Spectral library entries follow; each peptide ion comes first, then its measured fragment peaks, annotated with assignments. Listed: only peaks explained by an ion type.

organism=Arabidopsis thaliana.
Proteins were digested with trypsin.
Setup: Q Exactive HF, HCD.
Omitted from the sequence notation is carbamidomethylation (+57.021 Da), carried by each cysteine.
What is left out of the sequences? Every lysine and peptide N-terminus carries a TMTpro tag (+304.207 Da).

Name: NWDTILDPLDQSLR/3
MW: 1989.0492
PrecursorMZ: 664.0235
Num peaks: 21
158.093 6 y1-NH3
159.092 9 imm W
175.119 22 y1
244.093 6 int. DQ
305.214 10 tag ion
326.171 9 int. LDP
414.732 10 y7++
419.257 28 b1
503.293 35 y4
577.340 6 a2
605.336 14 b2
618.320 20 y5
720.363 44 b3
731.404 15 y6
793.415 6 a4
803.400 34 b4-H2O
821.411 47 b4
828.456 100 y7
934.494 10 b5
943.482 16 y8
1056.567 12 y9
Reliability: confident

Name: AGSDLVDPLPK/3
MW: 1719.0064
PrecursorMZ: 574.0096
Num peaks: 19
183.149 27 int. PL-CO
185.092 6 int. DP-CO
211.144 6 int. PL
213.087 7 int. DP
215.103 3 int. VD
274.690 26 y2++
305.214 15 tag ion
376.252 14 b1
433.273 5 b2
451.320 38 y1
520.304 5 b3
548.374 100 y2
635.332 80 b4
661.458 3 y3
720.422 4 a5
748.416 42 b5
758.510 4 y4
847.485 7 b6
962.511 28 b7
Reliability: confident

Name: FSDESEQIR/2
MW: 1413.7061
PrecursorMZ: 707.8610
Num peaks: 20
101.071 13 imm Q
102.055 17 imm E
112.088 9 imm R-NH3
158.092 17 y1-NH3
175.119 76 y1
271.176 12 y2-NH3
288.203 9 y2
305.214 23 tag ion
416.261 37 y3
424.287 10 a1
452.283 19 b1
632.336 43 y5
654.342 32 b3
761.378 100 y6
783.383 22 b4
852.404 9 b5-H2O
870.420 14 b5
963.438 20 y8
999.459 22 b6
1127.517 14 b7
Reliability: confident

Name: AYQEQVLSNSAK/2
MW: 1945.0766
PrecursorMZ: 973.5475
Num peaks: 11
305.215 41 tag ion
376.251 96 b1
451.319 100 y1
539.315 53 b2
609.386 35 y3
667.374 40 b3
723.433 43 y4
810.465 48 y5
923.556 77 y6
924.474 61 b5
1023.552 37 b6
Reliability: confident

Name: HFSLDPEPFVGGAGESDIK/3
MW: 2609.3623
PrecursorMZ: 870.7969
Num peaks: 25
110.072 100 imm H
120.081 14 imm F
199.108 10 int. PE-CO
217.133 43 int. PF-CO
227.102 23 int. PE
245.128 39 int. PF
305.214 17 tag ion
324.155 35 int. PEP
338.690 11 b3++
414.277 10 a1
442.273 40 b1
451.319 72 y1
452.745 51 b5++
564.403 32 y2
565.793 19 b7++
589.341 18 b2
614.319 12 b8++
676.372 17 b3
679.429 14 y3
766.462 24 y4
789.457 15 b4
904.482 91 b5
952.525 18 y6
1130.578 23 b7
1137.605 19 y9
Reliability: confident